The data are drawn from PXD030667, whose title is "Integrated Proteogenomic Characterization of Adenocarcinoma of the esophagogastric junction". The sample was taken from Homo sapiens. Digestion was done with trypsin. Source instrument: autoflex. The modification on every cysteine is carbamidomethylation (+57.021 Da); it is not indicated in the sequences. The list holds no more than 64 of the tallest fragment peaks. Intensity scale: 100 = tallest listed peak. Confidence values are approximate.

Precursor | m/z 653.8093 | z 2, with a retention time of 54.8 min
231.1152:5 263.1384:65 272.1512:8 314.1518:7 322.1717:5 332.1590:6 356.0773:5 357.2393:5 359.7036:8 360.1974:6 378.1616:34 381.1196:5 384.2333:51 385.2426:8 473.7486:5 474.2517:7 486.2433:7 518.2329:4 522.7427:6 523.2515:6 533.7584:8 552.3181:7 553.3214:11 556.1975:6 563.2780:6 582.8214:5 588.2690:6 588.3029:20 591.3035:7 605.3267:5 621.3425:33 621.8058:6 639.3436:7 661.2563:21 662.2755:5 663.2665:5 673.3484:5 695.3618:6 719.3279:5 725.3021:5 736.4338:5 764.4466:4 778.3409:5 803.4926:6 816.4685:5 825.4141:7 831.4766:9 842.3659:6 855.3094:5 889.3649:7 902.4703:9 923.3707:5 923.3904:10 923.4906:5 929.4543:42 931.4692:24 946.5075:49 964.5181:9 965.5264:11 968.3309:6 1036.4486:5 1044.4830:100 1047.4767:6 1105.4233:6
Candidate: RGGIPAS[+79.9663]PIDPF
Match confidence: 99%
Alternative assignments: none in contention
Elemental formula: C56H88N15O19P
Monoisotopic mass: 1305.6119 Da
Mass error: -6.0 ppm
Bond coverage: 5 of 11
From protein: E3 ubiquitin-protein ligase TRIM47 (TRIM47, Q96LD4)
Protein's organism: Homo sapiens
Precursor neutral mass: 1305.604 Da
Termini: one end was not made by the enzyme
Residues the ladder does not order: R1-I4, P5-A6, P8-I9, P11-F12
Assigned peaks:
231.1152 5 ?
263.1384 65 y(2)
272.1512 8 ?
314.1518 7 ?
322.1717 5 ?
332.1590 6 ?
356.0773 5 ?
357.2393 5 ?
359.7036 8 b(8)-98^2
360.1974 6 ?
378.1616 34 y(3)
381.1196 5 ?
384.2333 51 b(4)
385.2426 8 ?
473.7486 5 ?
474.2517 7 ?
486.2433 7 ?
518.2329 4 ?
522.7427 6 b(10)^2
523.2515 6 ?
533.7584 8 ?
552.3181 7 b(6)
553.3214 11 ?
556.1975 6 ?
563.2780 6 ?
582.8214 5 ?
588.2690 6 ?
588.3029 20 y(5)
591.3035 7 ?
605.3267 5 ?
621.3425 33 b(7)-98
621.8058 6 ?
639.3436 7 ?
661.2563 21 internal-PAS[+79.9663]PID
662.2755 5 ?
663.2665 5 ?
673.3484 5 ?
695.3618 6 ?
719.3279 5 b(7)
725.3021 5 ?
736.4338 5 ?
764.4466 4 ?
778.3409 5 ?
803.4926 6 ?
816.4685 5 ?
825.4141 7 y(8)-98
831.4766 9 b(9)-98
842.3659 6 ?
855.3094 5 ?
889.3649 7 ?
902.4703 9 ?
923.3707 5 ?
923.3904 10 y(8)
923.4906 5 ?
929.4543 42 b(9)
931.4692 24 ?
946.5075 49 b(10)-98
964.5181 9 ?
965.5264 11 ?
968.3309 6 ?
1036.4486 5 ?
1044.4830 100 b(10)
1047.4767 6 ?
1105.4233 6 ?